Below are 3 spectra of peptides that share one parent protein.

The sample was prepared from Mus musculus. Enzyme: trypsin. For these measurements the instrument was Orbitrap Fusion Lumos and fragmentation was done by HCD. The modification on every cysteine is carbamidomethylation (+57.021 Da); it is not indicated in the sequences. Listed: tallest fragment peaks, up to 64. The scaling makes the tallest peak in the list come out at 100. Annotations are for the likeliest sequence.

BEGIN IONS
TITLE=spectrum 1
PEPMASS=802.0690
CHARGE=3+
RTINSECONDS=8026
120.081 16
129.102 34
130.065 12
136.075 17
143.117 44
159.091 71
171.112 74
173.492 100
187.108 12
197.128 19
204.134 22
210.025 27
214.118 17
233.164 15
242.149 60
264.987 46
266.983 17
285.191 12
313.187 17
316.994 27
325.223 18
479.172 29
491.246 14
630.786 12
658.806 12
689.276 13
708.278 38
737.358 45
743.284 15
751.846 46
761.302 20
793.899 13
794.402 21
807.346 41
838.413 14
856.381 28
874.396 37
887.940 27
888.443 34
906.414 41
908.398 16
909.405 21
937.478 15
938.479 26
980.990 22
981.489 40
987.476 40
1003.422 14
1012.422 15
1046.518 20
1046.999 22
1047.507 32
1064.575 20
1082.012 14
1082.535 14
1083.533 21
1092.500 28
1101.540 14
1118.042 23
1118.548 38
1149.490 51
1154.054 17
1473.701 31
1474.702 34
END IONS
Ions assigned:
129.102 y1-H2O
143.117 a2
159.091 imm(W)
171.112 b2
187.108 y2-NH3
204.134 y2
214.118 int. AAA
242.149 b3
285.191 a4
313.187 b4
325.223 int. PVK
491.246 y5
630.786 y11-NH3++
737.358 y13++
793.899 y14++
794.402 y14++ iso1
887.940 y16++
888.443 y16++ iso1
937.478 y17++
980.990 y18++
981.489 y18++ iso1
1046.518 y19++
1082.012 y20++
1149.490 y10
1473.701 y13
1474.702 y13 iso1
Call: VAAAMSVTSIPVKPEDMWSAEGK, 99%

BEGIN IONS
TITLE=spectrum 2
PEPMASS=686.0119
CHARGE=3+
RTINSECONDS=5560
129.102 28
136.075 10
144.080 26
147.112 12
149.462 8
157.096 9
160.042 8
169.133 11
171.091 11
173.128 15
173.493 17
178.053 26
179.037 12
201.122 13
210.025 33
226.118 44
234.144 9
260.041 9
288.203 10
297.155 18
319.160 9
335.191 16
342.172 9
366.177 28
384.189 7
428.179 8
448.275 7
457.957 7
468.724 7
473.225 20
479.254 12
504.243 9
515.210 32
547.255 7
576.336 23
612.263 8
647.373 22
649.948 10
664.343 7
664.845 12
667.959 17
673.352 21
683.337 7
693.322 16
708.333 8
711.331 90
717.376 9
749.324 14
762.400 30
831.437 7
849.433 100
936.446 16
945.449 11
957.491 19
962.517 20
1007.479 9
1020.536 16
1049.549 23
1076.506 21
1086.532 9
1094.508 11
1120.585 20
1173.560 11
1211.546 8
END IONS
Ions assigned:
129.102 y1-H2O
147.112 y1
157.096 a2
173.128 int. SI-CO
201.122 int. SI
226.118 int. QP
234.144 y2
297.155 int. PQA
335.191 y3
384.189 int. PQAS
428.179 int. PSDQ
448.275 y4
515.210 b5
576.336 y6
612.263 b6
647.373 y7
664.343 y14-H2O++
664.845 y14-NH3++
673.352 y14++
683.337 a7
693.322 b7-H2O
711.331 b7
762.400 y8
849.433 y9
936.446 b9
962.517 y10
1007.479 b10
1049.549 y11
1076.506 b11-H2O
1094.508 b11
1120.585 y12
Call: SPSDQPVPQASISDAGALTSK, 98%

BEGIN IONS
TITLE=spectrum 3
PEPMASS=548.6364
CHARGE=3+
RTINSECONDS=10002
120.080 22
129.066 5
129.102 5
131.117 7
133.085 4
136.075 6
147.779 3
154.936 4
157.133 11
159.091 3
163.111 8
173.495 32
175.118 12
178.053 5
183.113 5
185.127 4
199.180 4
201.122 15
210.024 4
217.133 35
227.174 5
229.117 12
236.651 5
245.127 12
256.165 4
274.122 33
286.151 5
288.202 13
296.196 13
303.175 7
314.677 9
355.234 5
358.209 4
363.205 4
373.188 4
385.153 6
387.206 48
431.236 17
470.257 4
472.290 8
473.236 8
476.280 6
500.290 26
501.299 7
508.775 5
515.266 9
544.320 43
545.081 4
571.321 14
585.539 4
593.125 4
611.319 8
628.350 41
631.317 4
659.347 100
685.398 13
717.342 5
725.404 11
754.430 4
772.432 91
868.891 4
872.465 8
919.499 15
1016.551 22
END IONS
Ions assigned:
120.080 imm(F)
175.118 y1
199.180 int. LI-CO
201.122 int. ID-CO
217.133 int. PF-CO
227.174 int. LI
229.117 int. ID
245.127 int. PF
274.122 b2
286.151 y2-NH3
303.175 y2
355.234 int. LIQ
373.188 int. QPF
387.206 b3
431.236 y3
470.257 int. IDLQ
473.236 int. PFID
500.290 b4
508.775 y8++
515.266 int. CLIQ
544.320 y4
611.319 b5-NH3
628.350 b5
659.347 y5
725.404 b6
772.432 y6
872.465 b7
919.499 y7
1016.551 y8
Call: LCLIQPFIDLQQR, 99%

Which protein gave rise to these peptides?
Molybdenum cofactor sulfurase (Mocos, Q14CH1).

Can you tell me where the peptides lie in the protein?
VAAAMSVTSIPVKPEDMWSAEGK (161-183), SPSDQPVPQASISDAGALTSK (492-512), LCLIQPFIDLQQR (622-634).

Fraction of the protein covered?
The peptides include 57 of the 862 residues of the protein (7%).